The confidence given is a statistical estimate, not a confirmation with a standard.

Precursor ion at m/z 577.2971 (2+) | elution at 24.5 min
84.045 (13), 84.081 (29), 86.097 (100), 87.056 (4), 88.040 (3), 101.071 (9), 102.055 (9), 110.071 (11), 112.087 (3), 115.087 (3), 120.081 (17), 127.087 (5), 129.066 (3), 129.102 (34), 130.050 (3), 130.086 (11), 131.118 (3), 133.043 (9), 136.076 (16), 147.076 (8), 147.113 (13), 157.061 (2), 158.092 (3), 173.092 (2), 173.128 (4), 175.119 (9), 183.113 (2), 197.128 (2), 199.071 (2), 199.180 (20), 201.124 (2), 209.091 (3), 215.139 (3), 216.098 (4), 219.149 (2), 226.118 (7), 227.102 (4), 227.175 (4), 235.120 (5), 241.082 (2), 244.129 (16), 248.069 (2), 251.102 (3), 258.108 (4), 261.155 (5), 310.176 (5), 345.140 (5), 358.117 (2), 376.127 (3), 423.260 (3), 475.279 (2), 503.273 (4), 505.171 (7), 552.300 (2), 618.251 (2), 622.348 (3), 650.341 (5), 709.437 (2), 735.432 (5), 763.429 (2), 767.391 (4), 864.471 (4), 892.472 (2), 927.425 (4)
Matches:
1. ILC[+57.0215]SQEIYK (confidence 99%)
PTMs: carbamidomethylation on C3
Chemical formula: C51H84N12O16S
Error: -4.5 ppm
Intensity explained: 63%
Backbone bonds with an ion: 6 of 8
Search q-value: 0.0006
Observed mass: 1152.580 Da
Residues the ladder does not order: S4-Q5
Assigned peaks:
84.045 13 Imm-E-H2O
84.081 29 Imm-K-NH3
86.097 100 Imm-L/I
87.056 4 ?
88.040 3 ?
101.071 9 Imm-Q
102.055 9 Imm-E
110.071 11 ?
112.087 3 ?
115.087 3 ?
120.081 17 ?
127.087 5 ?
129.066 3 ?
129.102 34 y1-H2O
130.050 3 ?
130.086 11 y1-NH3
131.118 3 ?
133.043 9 Imm-C(cam)
136.076 16 Imm-Y
147.076 8 ?
147.113 13 y1
157.061 2 ?
158.092 3 ?
173.092 2 ?
173.128 4 ?
175.119 9 ?
183.113 2 ?
197.128 2 ?
199.071 2 ?
199.180 20 a2
201.124 2 ?
209.091 3 ?
215.139 3 ?
216.098 4 ?
219.149 2 ?
226.118 7 ?
227.102 4 ?
227.175 4 b2
235.120 5 ?
241.082 2 ?
244.129 16 ?
248.069 2 ?
251.102 3 ?
258.108 4 ?
261.155 5 ?
310.176 5 y2
345.140 5 internal SQE
358.117 2 internal C[+57.0215]SQ-H2O
376.127 3 internal C[+57.0215]SQ
423.260 3 y3
475.279 2 ?
503.273 4 ?
505.171 7 internal C[+57.0215]SQE
552.300 2 y4
618.251 2 ?
622.348 3 ?
650.341 5 ?
709.437 2 ?
735.432 5 ?
763.429 2 ?
767.391 4 y6
864.471 4 ?
892.472 2 ?
927.425 4 y7
Another precursor seems to contribute: RFQAFLENK/2 at m/z 576.81, with 261.155 (y2); 503.273 (b4); 650.341 (b5); 763.429 (b6); 892.472 (b7)

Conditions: The enzyme used for digestion was trypsin. Precursor fragmentation: HCD.